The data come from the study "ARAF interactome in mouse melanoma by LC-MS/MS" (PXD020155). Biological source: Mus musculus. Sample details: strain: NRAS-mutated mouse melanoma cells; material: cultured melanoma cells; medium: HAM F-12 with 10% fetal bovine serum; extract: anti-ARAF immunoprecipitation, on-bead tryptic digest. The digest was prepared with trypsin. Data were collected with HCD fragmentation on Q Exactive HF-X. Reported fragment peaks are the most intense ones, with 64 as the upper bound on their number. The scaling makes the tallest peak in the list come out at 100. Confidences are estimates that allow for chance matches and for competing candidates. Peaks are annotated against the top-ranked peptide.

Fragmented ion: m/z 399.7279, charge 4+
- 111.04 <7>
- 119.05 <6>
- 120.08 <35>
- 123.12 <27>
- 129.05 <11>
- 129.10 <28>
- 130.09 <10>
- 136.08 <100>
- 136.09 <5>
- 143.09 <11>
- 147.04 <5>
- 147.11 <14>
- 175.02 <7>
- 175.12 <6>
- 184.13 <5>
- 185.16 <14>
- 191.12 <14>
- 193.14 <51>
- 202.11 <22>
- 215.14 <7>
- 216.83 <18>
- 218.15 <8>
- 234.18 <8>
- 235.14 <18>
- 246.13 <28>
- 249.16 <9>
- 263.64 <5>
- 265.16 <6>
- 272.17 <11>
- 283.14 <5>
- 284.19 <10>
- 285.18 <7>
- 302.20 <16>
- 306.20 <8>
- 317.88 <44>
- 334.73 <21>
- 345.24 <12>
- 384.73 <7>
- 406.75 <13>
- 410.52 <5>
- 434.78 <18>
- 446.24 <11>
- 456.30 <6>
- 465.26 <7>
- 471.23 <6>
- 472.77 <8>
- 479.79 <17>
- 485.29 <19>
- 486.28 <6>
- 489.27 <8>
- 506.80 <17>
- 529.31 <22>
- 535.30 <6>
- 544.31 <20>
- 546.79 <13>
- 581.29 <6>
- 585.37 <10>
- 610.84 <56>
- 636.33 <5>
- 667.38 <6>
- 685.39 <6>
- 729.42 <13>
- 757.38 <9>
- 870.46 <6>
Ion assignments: 147.11 y(1) +K; 472.77 y(7)++; 529.31 y(8)++ +I; 610.84 y(9)++ +Y; 667.38 y(10)++ +I; 129.10 y(1)-H2O; 130.09 y(1)-NH3; 235.14 a(2); 136.08 imm Y
Possible identities: {"YVIYIERVQREK": "fairly confident, 90%"}
Modified residues: none; Formula: C73H118N20O20; Calculated monoisotopic mass: 1594.8831 Da; Error: -0.4 ppm; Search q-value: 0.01; Neutral mass: 1594.882 Da; Order not fixed by the main ion series: Y1-V2, E6-E11